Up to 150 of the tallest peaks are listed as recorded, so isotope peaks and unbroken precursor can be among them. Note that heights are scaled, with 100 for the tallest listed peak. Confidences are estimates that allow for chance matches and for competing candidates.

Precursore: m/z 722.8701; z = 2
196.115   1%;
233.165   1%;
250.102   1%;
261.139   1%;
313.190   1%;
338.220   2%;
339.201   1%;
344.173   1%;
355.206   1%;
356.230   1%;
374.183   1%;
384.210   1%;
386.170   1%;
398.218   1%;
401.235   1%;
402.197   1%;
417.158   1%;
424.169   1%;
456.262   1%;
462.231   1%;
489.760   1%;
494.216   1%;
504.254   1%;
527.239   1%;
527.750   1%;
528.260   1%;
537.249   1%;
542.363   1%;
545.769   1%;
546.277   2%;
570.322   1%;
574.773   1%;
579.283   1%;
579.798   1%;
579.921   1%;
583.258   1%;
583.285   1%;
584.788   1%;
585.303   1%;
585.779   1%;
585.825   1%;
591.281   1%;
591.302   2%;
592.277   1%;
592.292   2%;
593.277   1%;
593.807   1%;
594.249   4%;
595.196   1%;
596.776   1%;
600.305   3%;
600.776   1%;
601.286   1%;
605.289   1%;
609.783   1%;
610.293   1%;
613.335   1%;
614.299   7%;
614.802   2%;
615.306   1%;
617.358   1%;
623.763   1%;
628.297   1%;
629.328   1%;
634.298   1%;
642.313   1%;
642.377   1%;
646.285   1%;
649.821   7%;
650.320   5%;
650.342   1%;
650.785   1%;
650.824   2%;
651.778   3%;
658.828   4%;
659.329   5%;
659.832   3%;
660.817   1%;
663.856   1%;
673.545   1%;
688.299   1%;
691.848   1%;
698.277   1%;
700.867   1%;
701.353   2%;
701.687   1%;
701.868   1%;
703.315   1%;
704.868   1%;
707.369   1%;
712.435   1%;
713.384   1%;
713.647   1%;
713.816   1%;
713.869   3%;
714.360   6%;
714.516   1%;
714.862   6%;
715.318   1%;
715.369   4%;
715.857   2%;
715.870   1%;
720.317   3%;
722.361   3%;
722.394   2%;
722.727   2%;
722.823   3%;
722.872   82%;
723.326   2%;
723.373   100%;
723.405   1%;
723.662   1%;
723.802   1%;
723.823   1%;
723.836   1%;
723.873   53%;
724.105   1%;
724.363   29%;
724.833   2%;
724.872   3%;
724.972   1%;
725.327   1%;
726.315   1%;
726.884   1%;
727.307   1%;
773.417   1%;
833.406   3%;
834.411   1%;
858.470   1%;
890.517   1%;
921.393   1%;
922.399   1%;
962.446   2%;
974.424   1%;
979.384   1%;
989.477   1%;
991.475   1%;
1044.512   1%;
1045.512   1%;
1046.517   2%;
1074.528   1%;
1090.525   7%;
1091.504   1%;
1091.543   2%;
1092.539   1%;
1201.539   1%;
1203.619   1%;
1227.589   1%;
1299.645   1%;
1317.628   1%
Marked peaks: 723.373 [precursor^2 13C]; 722.872 [precursor^2]; 649.821 [b11^2]; 1090.525 [b9]; 614.299 [b10^2]; 714.360 [precursor-NH3^2]; 714.862 [precursor-NH3^2 13C]; 650.320 [b11^2 13C]; 715.369 [precursor-NH3^2 13C2]; 713.869 [precursor-H2O^2]; 650.824 [b11^2 13C2]; 614.802 [b10^2 13C]; 592.292 [y10-NH3^2]; 401.235 [b3]; 615.306 [b10^2 13C2]; 715.870 [precursor-NH3^2 13C3]; 585.303 [y5]; 773.417 [b6]; 456.262 [y4]; 384.210 [b3-NH3]; 1227.589 [b10]; 1044.512 [y9]; 605.289 [b10-H2O^2]; 355.206 [y3]; 545.769 [b9^2]; 537.249 [b9-NH3^2]; 989.477 [b8]
ID: MLRPFQSETHAK
ID confidence: confident
Chemical formula: C63H101N19O18S | Precursor mass error: -2.5 ppm | Bond coverage: 7 of 11 | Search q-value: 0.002 | Measured neutral mass: 1443.726 Da | Stretches of unproven order: M1-R3, P4-Q6
Looks chimeric with: KVQQELEESAER, 2+, precursor 723.37. Ions: 356.230 [b3]; 462.231 [y4]; 613.335 [b5]; 720.317 [y6]; 833.406 [y7]; 962.446 [y8]; 1317.628 [y11]

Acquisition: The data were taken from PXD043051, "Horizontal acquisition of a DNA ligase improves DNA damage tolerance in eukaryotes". organism=Adineta vaga. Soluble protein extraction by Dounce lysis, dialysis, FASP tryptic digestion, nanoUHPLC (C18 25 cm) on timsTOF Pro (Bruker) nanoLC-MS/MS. Conditions of this sample: material: whole animal soluble protein extract. Proteins were proteolysed with trypsin. Spectrometer: timsTOF Pro.